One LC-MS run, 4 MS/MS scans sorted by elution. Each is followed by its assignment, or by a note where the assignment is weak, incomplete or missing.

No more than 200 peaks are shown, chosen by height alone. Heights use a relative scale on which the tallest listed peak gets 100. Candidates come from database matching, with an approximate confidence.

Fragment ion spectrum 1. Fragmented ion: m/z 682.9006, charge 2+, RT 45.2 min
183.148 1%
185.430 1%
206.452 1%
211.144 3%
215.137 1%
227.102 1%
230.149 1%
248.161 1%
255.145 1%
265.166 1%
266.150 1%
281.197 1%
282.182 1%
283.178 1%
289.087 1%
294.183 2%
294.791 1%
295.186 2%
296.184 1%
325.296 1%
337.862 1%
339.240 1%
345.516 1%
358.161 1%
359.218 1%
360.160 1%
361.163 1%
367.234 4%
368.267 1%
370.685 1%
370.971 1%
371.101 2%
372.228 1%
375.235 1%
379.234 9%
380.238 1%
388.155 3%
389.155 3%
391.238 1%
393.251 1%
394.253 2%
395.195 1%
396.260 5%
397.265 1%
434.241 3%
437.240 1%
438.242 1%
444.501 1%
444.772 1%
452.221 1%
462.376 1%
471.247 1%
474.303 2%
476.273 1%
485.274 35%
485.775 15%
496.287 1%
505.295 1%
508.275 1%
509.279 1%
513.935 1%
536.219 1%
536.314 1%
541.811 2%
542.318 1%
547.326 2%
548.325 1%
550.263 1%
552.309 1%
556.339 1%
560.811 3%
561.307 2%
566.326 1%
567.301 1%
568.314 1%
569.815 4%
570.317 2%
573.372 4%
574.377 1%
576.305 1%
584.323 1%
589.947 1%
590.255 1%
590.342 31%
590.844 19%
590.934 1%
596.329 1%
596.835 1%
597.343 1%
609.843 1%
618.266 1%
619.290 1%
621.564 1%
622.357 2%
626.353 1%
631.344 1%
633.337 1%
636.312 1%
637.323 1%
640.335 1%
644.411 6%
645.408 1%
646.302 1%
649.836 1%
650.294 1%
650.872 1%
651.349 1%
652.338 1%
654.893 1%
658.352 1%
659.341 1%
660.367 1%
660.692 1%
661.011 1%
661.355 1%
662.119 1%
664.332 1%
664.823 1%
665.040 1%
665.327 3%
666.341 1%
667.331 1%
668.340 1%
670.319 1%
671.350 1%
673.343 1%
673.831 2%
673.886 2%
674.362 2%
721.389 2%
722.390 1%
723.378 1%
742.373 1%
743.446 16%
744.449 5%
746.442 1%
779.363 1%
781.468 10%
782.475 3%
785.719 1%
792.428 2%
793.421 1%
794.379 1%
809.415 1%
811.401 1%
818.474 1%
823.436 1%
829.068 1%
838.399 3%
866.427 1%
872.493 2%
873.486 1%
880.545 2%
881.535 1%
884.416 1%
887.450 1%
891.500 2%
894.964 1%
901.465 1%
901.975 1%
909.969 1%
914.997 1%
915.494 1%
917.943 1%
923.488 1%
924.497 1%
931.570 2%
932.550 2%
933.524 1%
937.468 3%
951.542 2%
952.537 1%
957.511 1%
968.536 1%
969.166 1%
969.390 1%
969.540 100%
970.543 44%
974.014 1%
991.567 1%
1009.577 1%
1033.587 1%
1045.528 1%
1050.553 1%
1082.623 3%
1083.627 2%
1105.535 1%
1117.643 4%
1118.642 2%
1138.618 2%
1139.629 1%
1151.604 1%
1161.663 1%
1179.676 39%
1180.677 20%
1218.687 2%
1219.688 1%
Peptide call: GKPLPEPVLWTK
How sure: 0.99
Theoretical neutral mass: 1363.7864 Da; Taxon: Homo sapiens
Matched peaks:
- internal PL-CO, 183.148
- internal PL, 211.144
- internal PE, 227.102
- y2-H2O, 230.149
- y2, 248.161
- b3-H2O, 265.166
- b3-NH3, 266.150
- b3, 283.178
- internal KPL, 339.240
- a4, 368.267
- y6++, 372.228
- b4-NH3, 379.234
- b4-NH3 M+1, 380.238
- b4, 396.260
- b4 M+1, 397.265
- y3, 434.241
- internal PLPE, 437.240
- internal PLPE M+1, 438.242
- y8-H2O++, 476.273
- y8++, 485.274
- y8++ M+1, 485.775
- y9++, 541.811
- y9++ M+1, 542.318
- y4, 547.326
- y4 M+1, 548.325
- y10++, 590.342
- y10++ M+1, 590.844
- internal PVLWT, 597.343
- b11++, 609.843
- b6, 622.357
- internal PEPVLW, 722.390
- y6, 743.446
- y6 M+1, 744.449
- b8, 818.474
- y7, 872.493
- b9, 931.570
- y8, 969.540
- y8 M+1, 970.543
- y9, 1082.623
- y9 M+1, 1083.627
- b10, 1117.643
- b10 M+1, 1118.642
- y10-H2O, 1161.663
- y10, 1179.676
- y10 M+1, 1180.677
- b11, 1218.687
- b11 M+1, 1219.688
Probably mixed in: TLTIVDTGIGM[+15.9949]TK (2+), giving b2 215.137, y3 395.195, y4 452.221, y8 838.399, y9 937.468, y10 1050.553, y11 1151.604

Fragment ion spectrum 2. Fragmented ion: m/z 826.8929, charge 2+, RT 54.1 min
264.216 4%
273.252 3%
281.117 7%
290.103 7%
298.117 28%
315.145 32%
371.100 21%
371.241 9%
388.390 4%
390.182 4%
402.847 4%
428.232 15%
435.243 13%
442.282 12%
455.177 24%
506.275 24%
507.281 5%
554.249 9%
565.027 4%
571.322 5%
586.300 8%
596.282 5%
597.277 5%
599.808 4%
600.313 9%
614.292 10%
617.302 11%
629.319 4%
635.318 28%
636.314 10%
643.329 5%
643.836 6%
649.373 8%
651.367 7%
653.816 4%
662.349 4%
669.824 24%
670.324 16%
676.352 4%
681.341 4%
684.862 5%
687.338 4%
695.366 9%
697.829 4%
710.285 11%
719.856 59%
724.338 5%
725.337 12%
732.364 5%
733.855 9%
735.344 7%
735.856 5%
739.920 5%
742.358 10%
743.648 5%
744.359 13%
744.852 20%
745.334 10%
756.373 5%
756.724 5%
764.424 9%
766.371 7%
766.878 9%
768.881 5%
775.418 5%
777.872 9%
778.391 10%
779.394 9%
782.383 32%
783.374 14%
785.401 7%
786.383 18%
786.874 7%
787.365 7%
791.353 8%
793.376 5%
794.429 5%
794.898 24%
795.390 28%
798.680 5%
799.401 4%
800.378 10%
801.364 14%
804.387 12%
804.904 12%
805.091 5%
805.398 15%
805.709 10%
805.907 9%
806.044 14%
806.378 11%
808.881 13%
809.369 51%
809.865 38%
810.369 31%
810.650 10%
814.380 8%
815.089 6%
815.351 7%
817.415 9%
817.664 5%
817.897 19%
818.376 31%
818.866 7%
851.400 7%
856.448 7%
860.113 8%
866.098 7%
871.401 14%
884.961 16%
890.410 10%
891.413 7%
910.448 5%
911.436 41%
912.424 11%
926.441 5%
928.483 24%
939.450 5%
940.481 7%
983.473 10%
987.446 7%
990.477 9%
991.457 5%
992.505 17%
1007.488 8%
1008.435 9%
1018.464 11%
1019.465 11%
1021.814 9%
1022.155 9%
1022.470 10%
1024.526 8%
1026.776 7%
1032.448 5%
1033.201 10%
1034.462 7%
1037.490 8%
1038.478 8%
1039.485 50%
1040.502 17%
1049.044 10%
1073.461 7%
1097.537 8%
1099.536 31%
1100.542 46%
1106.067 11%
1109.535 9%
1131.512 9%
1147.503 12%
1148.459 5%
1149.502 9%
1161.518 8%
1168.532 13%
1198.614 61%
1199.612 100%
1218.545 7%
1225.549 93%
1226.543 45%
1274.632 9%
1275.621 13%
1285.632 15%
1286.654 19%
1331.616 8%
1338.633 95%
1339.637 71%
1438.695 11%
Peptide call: WQIGEQEFEALM[+15.9949]R
How sure: 0.99
Theoretical neutral mass: 1651.7664 Da; Taxon: Homo sapiens
Matched peaks:
- b2-NH3, 298.117
- b2, 315.145
- y3-CH4SO, 371.241
- b3, 428.232
- y3, 435.243
- y4, 506.275
- y4 M+1, 507.281
- y5-CH4SO, 571.322
- a5, 586.300
- b5-H2O, 596.282
- b5-NH3, 597.277
- b5, 614.292
- y5-H2O, 617.302
- y5, 635.318
- y11++, 669.824
- y11++ M+1, 670.324
- b6-H2O, 724.338
- b6-NH3, 725.337
- y12++, 733.855
- b6, 742.358
- y6, 782.383
- precursor-H2O++, 817.897
- precursor-NH3++, 818.376
- b7, 871.401
- y7, 911.436
- b8, 1018.464
- b8 M+1, 1019.465
- y8-NH3, 1022.470
- y8, 1039.485
- b9, 1147.503
- y9, 1168.532
- b10, 1218.545
- y10, 1225.549
- y10 M+1, 1226.543
- y11-CH4SO, 1274.632
- b11, 1331.616
- y11, 1338.633
- y11 M+1, 1339.637

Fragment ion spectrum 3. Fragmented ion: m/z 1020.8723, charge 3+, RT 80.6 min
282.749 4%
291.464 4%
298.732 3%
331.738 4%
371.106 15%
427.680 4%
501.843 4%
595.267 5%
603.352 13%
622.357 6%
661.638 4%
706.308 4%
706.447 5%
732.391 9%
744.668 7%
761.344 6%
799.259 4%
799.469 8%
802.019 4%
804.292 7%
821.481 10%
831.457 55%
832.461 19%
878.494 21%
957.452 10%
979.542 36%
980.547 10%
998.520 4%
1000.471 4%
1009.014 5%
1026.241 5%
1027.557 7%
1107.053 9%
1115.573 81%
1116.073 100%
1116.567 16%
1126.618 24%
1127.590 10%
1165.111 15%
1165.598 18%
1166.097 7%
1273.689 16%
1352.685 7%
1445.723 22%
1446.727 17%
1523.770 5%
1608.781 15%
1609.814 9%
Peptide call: VEKFDLVPVPTNLYGDFFTGDAYVILK
How sure: 0.90
Theoretical neutral mass: 3059.5896 Da; Taxon: Homo sapiens
Matched peaks:
- internal PVPTNL, 622.357
- y6, 706.447
- b6, 732.391
- y7, 821.481
- b7, 831.457
- b7 M+1, 832.461
- y8, 878.494
- y9, 979.542
- y9 M+1, 980.547
- y20-NH3++, 1107.053
- y20++, 1115.573
- y20++ M+1, 1116.073
- y20++ M+2, 1116.567
- y10, 1126.618
- y21++, 1165.111
- y11, 1273.689
- y24++, 1352.685
- y13, 1445.723
- y13 M+1, 1446.727
- y14, 1608.781

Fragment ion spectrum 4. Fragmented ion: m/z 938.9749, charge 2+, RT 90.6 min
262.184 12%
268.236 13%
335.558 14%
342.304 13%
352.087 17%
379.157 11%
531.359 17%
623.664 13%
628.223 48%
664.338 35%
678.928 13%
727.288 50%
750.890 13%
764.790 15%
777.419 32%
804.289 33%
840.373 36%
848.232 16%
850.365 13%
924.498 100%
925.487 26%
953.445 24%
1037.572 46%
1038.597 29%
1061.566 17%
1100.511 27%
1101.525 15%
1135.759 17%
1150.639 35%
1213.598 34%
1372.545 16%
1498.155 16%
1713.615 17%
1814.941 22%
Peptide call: not identified

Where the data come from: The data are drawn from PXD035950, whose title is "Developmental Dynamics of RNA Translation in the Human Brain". Source species: Homo sapiens. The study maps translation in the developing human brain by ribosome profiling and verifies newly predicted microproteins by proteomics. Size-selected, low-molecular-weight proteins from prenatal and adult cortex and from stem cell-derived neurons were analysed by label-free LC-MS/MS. Recorded for this sample: material: cerebral cortex; time: adult. The digesting enzyme was trypsin. Mass spectrometer LTQ Orbitrap Velos, fragmentation CID.